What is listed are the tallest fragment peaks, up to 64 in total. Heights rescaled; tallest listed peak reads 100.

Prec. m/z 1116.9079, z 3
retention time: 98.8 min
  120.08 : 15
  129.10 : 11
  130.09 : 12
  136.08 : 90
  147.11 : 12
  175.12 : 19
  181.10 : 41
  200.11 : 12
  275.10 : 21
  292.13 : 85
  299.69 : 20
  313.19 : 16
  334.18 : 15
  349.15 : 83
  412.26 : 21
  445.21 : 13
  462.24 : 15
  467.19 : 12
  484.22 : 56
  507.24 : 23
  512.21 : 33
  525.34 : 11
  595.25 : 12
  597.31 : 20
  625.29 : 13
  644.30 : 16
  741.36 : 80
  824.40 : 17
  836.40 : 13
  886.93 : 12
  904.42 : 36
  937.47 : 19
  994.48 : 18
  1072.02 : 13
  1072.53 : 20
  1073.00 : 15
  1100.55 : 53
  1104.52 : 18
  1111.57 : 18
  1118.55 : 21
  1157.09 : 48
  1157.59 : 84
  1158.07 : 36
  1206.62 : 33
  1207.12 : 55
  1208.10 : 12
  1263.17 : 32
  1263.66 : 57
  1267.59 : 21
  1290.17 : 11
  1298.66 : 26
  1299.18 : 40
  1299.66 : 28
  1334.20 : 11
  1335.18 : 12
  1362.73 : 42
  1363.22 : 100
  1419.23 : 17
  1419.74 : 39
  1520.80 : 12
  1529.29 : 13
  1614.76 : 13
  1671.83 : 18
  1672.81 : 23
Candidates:
1. YQGYIGAALVLGGVDVTGPHLYSIYPHGSTDK, probability 0.99
Modifications: none; Calculated monoisotopic mass: 3347.6826 Da; Mass error: +5.7 ppm
Identified fragments:
  120.08 : 15 = unassigned
  129.10 : 11 = y1-H2O+
  130.09 : 12 = y1-NH3+
  136.08 : 90 = Y immonium
  147.11 : 12 = y1+
  175.12 : 19 = unassigned
  181.10 : 41 = unassigned
  200.11 : 12 = unassigned
  275.10 : 21 = b2-NH3+
  292.13 : 85 = b2+
  299.69 : 20 = unassigned
  313.19 : 16 = IGAA internal
  334.18 : 15 = GYI internal
  349.15 : 83 = b3+
  412.26 : 21 = unassigned
  445.21 : 13 = unassigned
  462.24 : 15 = unassigned
  467.19 : 12 = unassigned
  484.22 : 56 = a4+
  507.24 : 23 = y5+
  512.21 : 33 = b4+
  525.34 : 11 = unassigned
  595.25 : 12 = PHGSTD internal
  597.31 : 20 = a5+
  625.29 : 13 = b5+
  644.30 : 16 = y6+
  741.36 : 80 = y7+
  824.40 : 17 = b8+
  836.40 : 13 = y15++
  886.93 : 12 = y16++
  904.42 : 36 = y8+
  937.47 : 19 = b9+
  994.48 : 18 = unassigned
  1072.02 : 13 = y20++
  1072.53 : 20 = y20++ isotope
  1073.00 : 15 = unassigned
  1100.55 : 53 = y21++
  1104.52 : 18 = y10+
  1111.57 : 18 = unassigned
  1118.55 : 21 = unassigned
  1157.09 : 48 = y22++
  1157.59 : 84 = b23-H2O++
  1158.07 : 36 = b23-NH3++
  1206.62 : 33 = y23++
  1207.12 : 55 = y23++ isotope
  1208.10 : 12 = unassigned
  1263.17 : 32 = y24++
  1263.66 : 57 = b13+
  1267.59 : 21 = y11+
  1290.17 : 11 = y25-NH3++
  1298.66 : 26 = y25++
  1299.18 : 40 = unassigned
  1299.66 : 28 = unassigned
  1334.20 : 11 = y26++
  1335.18 : 12 = unassigned
  1362.73 : 42 = b14+
  1363.22 : 100 = unassigned
  1419.23 : 17 = y28++
  1419.74 : 39 = y28++ isotope
  1520.80 : 12 = y30-NH3++
  1529.29 : 13 = y30++
  1614.76 : 13 = unassigned
  1671.83 : 18 = y15+
  1672.81 : 23 = unassigned

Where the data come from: Sample organism: Homo sapiens. Experimental condition: strain: U-2 OS; material: cells. The protease used was trypsin. Peptides were fragmented with HCD and the spectra were recorded on Q Exactive HF.